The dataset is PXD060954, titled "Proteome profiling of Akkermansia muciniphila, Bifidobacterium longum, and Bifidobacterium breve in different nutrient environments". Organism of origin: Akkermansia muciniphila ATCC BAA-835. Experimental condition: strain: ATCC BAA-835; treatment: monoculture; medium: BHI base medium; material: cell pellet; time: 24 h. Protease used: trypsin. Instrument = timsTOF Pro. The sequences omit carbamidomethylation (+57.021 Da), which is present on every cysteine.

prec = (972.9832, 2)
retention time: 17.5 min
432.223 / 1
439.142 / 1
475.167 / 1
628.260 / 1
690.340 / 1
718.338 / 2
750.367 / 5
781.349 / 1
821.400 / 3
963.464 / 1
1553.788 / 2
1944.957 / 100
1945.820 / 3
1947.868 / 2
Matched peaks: 432.22 = y(4) | 718.34 = b(7) | 1944.96 = parent
Candidates, best first:
1) YPAGSELPAADKVVDAEGR - 60%
2) another sequence or form - 40%
Precursor neutral mass: 1943.952 Da